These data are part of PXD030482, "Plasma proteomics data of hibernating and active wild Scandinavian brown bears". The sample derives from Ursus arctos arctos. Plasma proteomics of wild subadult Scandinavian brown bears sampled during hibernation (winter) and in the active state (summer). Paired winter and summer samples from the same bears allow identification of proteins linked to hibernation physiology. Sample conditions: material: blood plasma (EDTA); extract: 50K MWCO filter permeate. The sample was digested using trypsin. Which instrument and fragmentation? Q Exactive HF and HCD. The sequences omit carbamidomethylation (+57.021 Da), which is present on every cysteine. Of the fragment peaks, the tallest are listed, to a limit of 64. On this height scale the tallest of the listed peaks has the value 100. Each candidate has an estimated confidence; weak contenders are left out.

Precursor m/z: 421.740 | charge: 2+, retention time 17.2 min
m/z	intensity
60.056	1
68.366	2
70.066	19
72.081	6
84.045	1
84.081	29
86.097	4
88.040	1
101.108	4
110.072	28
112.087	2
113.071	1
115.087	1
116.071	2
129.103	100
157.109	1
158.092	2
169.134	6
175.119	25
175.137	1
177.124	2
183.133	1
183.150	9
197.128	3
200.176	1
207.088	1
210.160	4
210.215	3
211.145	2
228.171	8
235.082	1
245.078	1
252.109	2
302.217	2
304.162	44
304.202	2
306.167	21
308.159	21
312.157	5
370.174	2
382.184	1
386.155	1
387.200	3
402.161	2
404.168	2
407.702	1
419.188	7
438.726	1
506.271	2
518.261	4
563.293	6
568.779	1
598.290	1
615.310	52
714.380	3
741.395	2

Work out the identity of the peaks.
175.119 -> y1 +R, 304.162 -> y2 +E, 419.188 -> y3 +D, 518.261 -> y4 +V, 615.310 -> y5 +P, 308.159 -> y5(2+), 714.380 -> y6 +V, 228.171 -> b2 +KV, 157.109 -> y1-H2O, 158.092 -> y1-NH3, 402.161 -> y3-NH3, 598.290 -> y5-NH3, 210.160 -> b2-H2O, 211.145 -> b2-NH3, 101.108 -> a1, 200.176 -> a2, 169.134 -> int VP-CO, 197.128 -> int VP, 245.078 -> int DE, 312.157 -> int PVD, 70.066 -> P immonium, 72.081 -> V immonium, 84.045 -> E-H2O immonium, 84.081 -> K-NH3 immonium, 88.040 -> D immonium, 112.087 -> R-NH3 immonium

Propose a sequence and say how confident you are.
KVPVDER (prob. 0.99)